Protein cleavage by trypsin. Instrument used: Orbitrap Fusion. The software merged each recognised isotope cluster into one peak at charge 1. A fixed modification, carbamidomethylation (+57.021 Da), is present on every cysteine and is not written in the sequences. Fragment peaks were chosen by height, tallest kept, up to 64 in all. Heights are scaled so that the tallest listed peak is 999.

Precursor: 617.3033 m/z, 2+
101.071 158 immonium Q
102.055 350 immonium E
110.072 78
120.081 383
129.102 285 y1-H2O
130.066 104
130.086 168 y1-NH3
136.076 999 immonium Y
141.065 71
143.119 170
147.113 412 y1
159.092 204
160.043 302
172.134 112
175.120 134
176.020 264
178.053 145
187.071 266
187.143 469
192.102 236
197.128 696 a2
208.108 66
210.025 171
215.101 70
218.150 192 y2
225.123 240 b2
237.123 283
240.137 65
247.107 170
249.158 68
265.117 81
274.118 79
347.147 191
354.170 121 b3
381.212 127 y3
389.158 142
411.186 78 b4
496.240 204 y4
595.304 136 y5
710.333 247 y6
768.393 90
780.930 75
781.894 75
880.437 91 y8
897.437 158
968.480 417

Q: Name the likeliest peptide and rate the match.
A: (-17.03)-QIEGLDVDYAK
Confidence in the match: secure

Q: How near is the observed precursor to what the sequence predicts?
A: Calculation gives m/z 617.3035, hence an error of -0.4 ppm.

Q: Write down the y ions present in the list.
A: y1, y2, y3, y4, y5, y6 and y8.

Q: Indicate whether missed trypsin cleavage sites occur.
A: There are none.

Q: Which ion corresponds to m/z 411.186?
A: The signal at m/z 411.186 is annotated b4: the first 4 residues (QIEG), charge 1+.